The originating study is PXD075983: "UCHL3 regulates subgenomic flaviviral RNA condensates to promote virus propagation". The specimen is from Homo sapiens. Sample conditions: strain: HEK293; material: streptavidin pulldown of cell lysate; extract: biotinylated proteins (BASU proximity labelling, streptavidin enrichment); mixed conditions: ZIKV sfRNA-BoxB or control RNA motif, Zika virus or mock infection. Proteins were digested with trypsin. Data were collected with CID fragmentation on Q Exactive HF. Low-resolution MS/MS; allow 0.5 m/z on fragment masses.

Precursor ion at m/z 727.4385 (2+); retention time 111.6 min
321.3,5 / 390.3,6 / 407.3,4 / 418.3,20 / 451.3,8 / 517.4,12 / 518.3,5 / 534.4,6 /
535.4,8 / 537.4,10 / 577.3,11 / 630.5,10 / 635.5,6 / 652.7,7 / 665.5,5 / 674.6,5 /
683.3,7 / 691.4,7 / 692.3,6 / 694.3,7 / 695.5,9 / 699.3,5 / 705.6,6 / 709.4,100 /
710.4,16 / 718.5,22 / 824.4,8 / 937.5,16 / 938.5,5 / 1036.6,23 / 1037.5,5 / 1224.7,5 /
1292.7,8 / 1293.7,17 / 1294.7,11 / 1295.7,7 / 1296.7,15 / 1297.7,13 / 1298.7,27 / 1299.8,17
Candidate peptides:
* [TMTpro]-LVLSTFSNIR [probable, 90%]
Modifications: a TMTpro tag on the N-terminus
Elemental formula: C60[13C]7H113N15[15N]2O18
Calculated monoisotopic mass: 1452.8625 Da
Error: -0.0 ppm
Matched intensity: 27%
Cleavages seen: 3 of 9
Taxon: Homo sapiens
Observed mass: 1452.862 Da
Annotation: [(390.3, "a(1)"), (418.3, "b(1)"), (517.4, "b(2)"), (518.3, "b(2) iso1"), (630.5, "b(3)"), (718.5, "precursor-H2O(2+)"), (824.4, "y(7)"), (937.5, "y(8)"), (938.5, "y(8) iso1"), (1036.6, "y(9)"), (1037.5, "y(9) iso1")]